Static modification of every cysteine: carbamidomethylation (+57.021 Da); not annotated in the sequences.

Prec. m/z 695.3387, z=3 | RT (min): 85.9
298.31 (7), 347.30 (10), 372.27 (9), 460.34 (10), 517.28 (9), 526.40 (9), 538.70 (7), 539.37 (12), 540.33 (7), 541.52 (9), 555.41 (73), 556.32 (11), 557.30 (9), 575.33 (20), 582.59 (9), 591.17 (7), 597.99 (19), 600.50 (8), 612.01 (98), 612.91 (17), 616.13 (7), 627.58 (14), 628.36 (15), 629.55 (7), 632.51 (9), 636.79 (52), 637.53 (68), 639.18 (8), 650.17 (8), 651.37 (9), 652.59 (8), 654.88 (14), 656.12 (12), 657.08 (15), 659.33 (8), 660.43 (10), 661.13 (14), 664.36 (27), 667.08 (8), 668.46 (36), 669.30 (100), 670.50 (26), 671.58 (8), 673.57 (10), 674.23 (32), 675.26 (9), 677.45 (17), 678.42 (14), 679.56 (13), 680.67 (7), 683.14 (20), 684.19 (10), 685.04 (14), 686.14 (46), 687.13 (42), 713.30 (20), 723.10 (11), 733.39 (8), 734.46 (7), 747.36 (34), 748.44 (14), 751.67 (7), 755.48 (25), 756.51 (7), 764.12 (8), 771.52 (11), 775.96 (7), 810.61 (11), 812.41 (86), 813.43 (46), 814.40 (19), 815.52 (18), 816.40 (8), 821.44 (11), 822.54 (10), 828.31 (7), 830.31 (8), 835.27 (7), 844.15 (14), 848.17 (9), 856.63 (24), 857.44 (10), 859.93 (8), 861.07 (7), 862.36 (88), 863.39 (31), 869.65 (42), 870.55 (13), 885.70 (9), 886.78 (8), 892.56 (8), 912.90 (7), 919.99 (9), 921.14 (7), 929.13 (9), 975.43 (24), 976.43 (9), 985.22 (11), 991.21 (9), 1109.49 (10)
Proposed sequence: ARPMADGLPEAIDN[+0.9840]GDITAR [0.98]
Modified residues: deamidation on N14
Formula: C86H142N26O32S
Precursor mass error: -2.9 ppm
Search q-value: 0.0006
Peak annotations: 347.30 = y3; 460.34 = y4; 555.41 = b11^2; 575.33 = y5; 612.01 = b12^2; 636.79 = y12^2; 669.30 = b13^2; 747.36 = y7; 748.44 = y7 iso1; 755.48 = b15^2; 812.41 = b8; 813.43 = b8 iso1; 862.36 = y8; 863.39 = y8 iso1; 869.65 = b17^2; 919.99 = b18^2 or y18-H2O^2; 929.13 = y18^2; 975.43 = y9; 976.43 = y9 iso1; 1109.49 = b11

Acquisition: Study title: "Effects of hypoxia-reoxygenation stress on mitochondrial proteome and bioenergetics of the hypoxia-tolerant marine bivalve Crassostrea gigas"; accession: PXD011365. Organism(s): Magallana gigas. Conditions of this sample: material: gill mitochondria; extract: phosphoprotein-enriched mitochondrial proteins. Digest: trypsin. Tandem mass spectra were obtained by CID. Low-resolution MS/MS; allow 0.5 m/z on fragment masses.